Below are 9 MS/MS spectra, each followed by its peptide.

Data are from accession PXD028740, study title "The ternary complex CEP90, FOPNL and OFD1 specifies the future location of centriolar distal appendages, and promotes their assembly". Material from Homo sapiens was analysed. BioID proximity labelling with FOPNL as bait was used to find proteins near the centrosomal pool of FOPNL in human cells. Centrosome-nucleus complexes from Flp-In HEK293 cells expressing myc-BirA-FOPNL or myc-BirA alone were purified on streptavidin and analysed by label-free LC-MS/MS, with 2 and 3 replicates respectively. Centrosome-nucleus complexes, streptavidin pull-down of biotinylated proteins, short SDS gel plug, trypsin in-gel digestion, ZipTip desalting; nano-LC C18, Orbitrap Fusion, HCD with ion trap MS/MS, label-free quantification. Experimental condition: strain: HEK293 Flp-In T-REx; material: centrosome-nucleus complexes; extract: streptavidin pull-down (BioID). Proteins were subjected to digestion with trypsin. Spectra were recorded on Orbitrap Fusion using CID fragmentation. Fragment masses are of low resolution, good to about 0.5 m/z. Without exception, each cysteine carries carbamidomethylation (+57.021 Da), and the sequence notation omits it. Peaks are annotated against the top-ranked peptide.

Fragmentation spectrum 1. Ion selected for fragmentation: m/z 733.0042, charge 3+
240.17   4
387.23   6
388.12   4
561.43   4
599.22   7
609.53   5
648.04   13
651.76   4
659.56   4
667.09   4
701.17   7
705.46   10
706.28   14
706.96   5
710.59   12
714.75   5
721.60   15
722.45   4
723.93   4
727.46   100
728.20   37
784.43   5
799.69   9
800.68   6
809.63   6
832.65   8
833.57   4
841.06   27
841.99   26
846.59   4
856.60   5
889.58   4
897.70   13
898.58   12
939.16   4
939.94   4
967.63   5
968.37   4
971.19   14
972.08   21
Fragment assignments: 609.53 [y10(2+)], 710.59 [y12(2+) +TT], 841.06 [y14(2+) +NM[+15.9949]], 897.70 [y15(2+) +L], 971.19 [y16(2+) +F], 648.04 [y16(3+)], 240.17 [b2-17], 387.23 [b3-17]
Sequence: QQFLNM[+15.9949]TTFDHQNSENVK
Est. probability: 0.90

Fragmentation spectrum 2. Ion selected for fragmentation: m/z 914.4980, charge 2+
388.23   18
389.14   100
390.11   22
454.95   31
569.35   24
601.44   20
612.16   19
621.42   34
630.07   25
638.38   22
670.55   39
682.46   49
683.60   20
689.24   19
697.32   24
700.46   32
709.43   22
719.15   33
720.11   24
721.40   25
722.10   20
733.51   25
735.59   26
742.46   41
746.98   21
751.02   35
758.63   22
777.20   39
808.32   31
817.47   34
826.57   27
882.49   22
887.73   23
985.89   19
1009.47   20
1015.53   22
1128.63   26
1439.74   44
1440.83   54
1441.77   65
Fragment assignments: 758.63 [y7], 887.73 [y8 +E], 1015.53 [y9 +Q], 1128.63 [y10 +L], 621.42 [y11(2+) +L], 1439.74 [y13 +PT], 777.20 [y14(2+) +I], 389.14 [b3 +M[+15.9949]QI], 700.46 [b6 +PTL], 569.35 [b5-18], 682.46 [b6-18], 390.11 [b3 13C], 683.60 [b6-18 13C]
Sequence: M[+15.9949]QIPTLLQEPLSNSLK
Est. probability: 0.90

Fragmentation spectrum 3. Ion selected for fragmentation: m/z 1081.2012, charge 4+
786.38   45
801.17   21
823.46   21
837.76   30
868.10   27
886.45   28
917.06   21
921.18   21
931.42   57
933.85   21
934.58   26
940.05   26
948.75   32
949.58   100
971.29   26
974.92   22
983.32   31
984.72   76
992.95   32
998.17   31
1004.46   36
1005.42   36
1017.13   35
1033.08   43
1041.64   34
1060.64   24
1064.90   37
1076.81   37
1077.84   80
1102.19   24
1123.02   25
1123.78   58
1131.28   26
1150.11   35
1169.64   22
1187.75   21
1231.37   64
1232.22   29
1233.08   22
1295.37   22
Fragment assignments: 1041.64 [y18(2+)], 1123.02 [y19(2+) +Y], 1187.75 [y20(2+) +E], 1231.37 [y21(2+) +S], 1295.37 [y22(2+) +Q], 1004.46 [b9], 931.42 [b16(2+)], 974.92 [b17(2+) +S], 1076.81 [precursor-18(4+)]
Sequence: KQVNYNDAAQEDQDNQSEYSVGSEEEDEDFDERPEGR
Est. probability: 0.90

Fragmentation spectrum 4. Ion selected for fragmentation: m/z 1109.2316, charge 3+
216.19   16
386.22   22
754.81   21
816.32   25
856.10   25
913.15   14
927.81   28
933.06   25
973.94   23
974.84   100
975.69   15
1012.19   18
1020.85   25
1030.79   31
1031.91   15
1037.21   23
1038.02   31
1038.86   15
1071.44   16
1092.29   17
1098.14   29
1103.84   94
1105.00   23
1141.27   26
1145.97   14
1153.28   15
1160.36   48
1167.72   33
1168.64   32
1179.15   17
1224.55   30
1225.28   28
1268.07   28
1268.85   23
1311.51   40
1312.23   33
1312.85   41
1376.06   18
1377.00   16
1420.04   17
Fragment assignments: 386.22 [y3 +PNR], 1167.72 [y10], 754.81 [y13(2+) +VIK], 1030.79 [y18(2+)], 1268.07 [y22(2+)], 1311.51 [y23(2+) +S], 1376.06 [y24(2+) +E], 1038.02 [y28(3+)], 216.19 [b2 +NT], 973.94 [y17(2+) or y8], 1224.55 [y21(2+) or b23-18(2+)]
Sequence: NTEGSSESSEEELPLTQVIKPPLIFVDPNR
Est. probability: 0.90

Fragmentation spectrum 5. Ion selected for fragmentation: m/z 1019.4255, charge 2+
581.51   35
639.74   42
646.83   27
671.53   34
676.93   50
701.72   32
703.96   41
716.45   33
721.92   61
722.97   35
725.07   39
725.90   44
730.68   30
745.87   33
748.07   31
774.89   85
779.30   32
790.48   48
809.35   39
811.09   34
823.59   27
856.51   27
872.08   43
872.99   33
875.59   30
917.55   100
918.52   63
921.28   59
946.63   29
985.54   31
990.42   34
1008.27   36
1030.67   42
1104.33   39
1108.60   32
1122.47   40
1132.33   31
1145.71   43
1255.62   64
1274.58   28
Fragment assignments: 917.55 [y8], 1030.67 [y9 +L], 1145.71 [y10 +D], 1274.58 [y11 +E], 918.52 [y8 13C]
Sequence: SDSESEEEDLPVGEEVCK
Est. probability: 0.90

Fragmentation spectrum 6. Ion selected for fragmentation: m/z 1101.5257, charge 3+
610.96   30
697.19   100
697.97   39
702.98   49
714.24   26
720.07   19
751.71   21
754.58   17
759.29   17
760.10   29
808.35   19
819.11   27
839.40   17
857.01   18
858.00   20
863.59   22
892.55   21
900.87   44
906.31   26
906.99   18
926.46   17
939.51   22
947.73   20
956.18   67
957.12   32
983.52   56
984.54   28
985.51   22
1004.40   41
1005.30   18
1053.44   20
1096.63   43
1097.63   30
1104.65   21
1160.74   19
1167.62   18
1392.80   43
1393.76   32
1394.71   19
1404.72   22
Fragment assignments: 839.40 [y8], 983.52 [y10 +GS], 1096.63 [y11 +L], 1167.62 [y12 +A], 1392.80 [y14 +PQ], 697.19 [y14(2+)], 720.07 [b13(2+)], 863.59 [b16(2+) +SEA], 956.18 [b18(2+) +GQ], 1004.40 [b19(2+) +P], 1160.74 [b22(2+) +QAL], 926.46 [y9 or b8], 984.54 [y10 13C], 1393.76 [y14 13C]
Sequence: VM[+15.9949]SNLVEHNGVLESEAGQPQALGSSGTCSSLK
Est. probability: 0.90

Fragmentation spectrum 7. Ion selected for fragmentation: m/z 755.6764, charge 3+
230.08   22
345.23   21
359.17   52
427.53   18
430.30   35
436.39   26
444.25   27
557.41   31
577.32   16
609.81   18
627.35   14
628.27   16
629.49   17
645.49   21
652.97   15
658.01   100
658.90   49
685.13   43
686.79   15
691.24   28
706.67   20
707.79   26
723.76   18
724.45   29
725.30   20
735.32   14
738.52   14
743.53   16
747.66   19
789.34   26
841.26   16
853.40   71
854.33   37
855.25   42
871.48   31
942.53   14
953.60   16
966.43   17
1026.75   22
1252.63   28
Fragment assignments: 359.17 [y3 +PSR], 430.30 [y4 +A], 577.32 [y5 +M[+15.9949]], 724.45 [y6 +M[+15.9949]], 853.40 [y7 +E], 966.43 [y8 +L], 1252.63 [y11 +GDN], 855.25 [y16(2+)], 230.08 [b2 +TQ], 345.23 [b3 +D], 444.25 [b4 +V], 557.41 [b5 +L], 628.27 [b6 +A], 871.48 [b8 +QD], 436.39 [b8(2+)], 942.53 [b9 +A], 738.52 [b7-18], 854.33 [y7 13C]
Sequence: TQDVLAQDAAGDNLEM[+15.9949]M[+15.9949]APSR
Est. probability: 0.99

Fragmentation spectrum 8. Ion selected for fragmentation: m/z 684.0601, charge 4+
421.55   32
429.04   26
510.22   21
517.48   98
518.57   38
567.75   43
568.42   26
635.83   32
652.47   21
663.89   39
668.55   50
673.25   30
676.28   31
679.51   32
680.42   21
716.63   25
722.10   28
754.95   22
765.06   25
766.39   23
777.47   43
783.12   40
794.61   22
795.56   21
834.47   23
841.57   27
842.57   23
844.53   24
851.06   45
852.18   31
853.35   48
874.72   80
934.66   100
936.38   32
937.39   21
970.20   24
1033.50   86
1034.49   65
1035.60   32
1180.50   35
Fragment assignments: 676.28 [y6], 1033.50 [y9 +PPY], 1180.50 [y10 +M[+15.9949]], 754.95 [y19(3+)], 777.47 [b13(2+)], 851.06 [b14(2+) +M[+15.9949]], 936.38 [y8 or b8], 679.51 [precursor-18(4+)], 1034.49 [y9 13C]
Sequence: IGDWQHAQNIM[+15.9949]DQM[+15.9949]PPYYAASHK
Est. probability: 0.90

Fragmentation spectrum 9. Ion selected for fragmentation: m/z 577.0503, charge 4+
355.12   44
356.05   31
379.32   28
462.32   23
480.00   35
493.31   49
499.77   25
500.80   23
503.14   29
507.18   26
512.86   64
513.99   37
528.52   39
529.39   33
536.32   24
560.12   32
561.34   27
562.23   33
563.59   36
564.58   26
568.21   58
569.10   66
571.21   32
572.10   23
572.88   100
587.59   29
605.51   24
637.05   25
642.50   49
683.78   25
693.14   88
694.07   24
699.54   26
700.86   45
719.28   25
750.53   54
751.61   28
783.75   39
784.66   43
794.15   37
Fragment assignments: 699.54 [y6], 642.50 [y11(2+)], 693.14 [y12(2+) +T], 750.53 [y13(2+) +D], 794.15 [y14(2+) +S], 379.32 [b4], 719.28 [b7 +PEN], 572.88 [precursor-18(4+)]
Sequence: AAHVPENSDTEQDVLTVKPVR
Est. probability: 0.90